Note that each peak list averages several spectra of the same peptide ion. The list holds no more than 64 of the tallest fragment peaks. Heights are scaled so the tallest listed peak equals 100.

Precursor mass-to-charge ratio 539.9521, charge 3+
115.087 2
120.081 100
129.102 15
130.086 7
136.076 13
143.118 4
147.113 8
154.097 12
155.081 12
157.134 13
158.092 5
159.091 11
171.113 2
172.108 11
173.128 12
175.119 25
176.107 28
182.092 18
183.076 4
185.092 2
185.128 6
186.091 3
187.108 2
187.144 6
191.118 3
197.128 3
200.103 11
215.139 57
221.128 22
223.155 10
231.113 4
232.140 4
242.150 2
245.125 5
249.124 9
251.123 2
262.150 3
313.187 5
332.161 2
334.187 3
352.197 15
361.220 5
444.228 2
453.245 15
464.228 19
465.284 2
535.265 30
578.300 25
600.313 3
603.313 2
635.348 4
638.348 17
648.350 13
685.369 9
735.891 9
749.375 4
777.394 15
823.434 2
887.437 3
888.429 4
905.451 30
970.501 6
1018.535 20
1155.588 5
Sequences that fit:
- FTTIHIQELACVSR [0.99]
Mods: none
Intensity explained: 70%
Bond coverage: 12 of 13
Taxon: Escherichia coli
Annotated peaks: 120.081 is immonium F, 157.134 is LA-CO internal, 158.092 is y1-NH3, 172.108 is y3-H2O++, 175.119 is y1, 185.128 is LA internal, 187.108 is VS internal, 187.144 is TI-CO internal, 197.128 is TI-H2O internal, 215.139 is TI internal, 221.128 is a2, 231.113 is b2-H2O, 242.150 is IQ internal, 245.125 is y2-NH3, 249.124 is b2, 262.150 is y2, 332.161 is b3-H2O, 334.187 is TIH-H2O internal, 352.197 is TIH internal, 361.220 is y3, 444.228 is y8-H2O++, 453.245 is TTIH internal, 464.228 is y4, 465.284 is TIHI internal, 535.265 is y5, 578.300 is y10++, 600.313 is b5, 648.350 is y6, 685.369 is y12++, 735.891 is y13++, 777.394 is y7, 887.437 is y8-H2O, 888.429 is y8-NH3, 905.451 is y8, 970.501 is b8, 1018.535 is y9, 1155.588 is y10

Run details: Source species: Escherichia coli. The spectra were recorded with HCD fragmentation.